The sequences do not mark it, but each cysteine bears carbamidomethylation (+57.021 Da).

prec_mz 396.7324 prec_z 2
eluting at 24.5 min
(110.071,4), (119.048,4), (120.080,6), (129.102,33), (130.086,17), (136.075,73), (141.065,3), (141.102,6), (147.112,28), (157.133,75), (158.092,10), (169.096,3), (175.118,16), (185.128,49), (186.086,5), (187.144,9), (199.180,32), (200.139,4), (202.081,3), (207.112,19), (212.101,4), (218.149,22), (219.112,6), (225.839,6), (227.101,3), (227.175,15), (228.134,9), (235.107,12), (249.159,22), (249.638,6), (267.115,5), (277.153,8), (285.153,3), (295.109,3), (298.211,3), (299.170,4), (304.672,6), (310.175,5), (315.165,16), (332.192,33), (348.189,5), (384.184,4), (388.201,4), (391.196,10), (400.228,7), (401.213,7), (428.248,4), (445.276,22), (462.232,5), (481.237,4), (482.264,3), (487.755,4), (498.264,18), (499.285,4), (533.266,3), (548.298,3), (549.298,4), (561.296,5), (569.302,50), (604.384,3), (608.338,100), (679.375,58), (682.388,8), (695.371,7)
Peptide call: LAYINAK - 99%
PTMs: none
Calculated mass: 791.4541 Da
Mass error: -4.9 ppm
Matched intensity: 70%
Cleavages seen: 6 of 6
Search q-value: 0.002
Taxon: Homo sapiens
Measured neutral mass: 791.450 Da
Peptide ends: one end was not made by the enzyme
Order not shown by the fragments: none
Fragment annotation: {"y1-H2O": 129.10, "y1-NH3": 130.09, "imm(Y)": 136.08, "y1": 147.11, "a2": 157.13, "int NA-CO": 158.09, "b2": 185.13, "int NA": 186.09, "y2-H2O": 200.14, "int AY-CO": 207.11, "y2": 218.15, "int IN": 228.13, "int AY": 235.11, "int YI-CO": 249.16, "int YI": 277.15, "int INA": 299.17, "y5++": 304.67, "y3-NH3": 315.17, "y3": 332.19, "b3": 348.19, "int YIN": 391.20, "y4-NH3": 428.25, "y4": 445.28, "int AYIN": 462.23, "y5": 608.34, "y6": 679.38}

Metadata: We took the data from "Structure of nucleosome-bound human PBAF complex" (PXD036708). Taxonomy: Homo sapiens. Experimental condition: strain: Expi293F; material: purified recombinant PBAF complex bound to acetylated nucleosome; treatment: DSS cross-linking with ADP-BeF3. enzyme=trypsin. MS2 spectra: HCD, acquired on Q Exactive.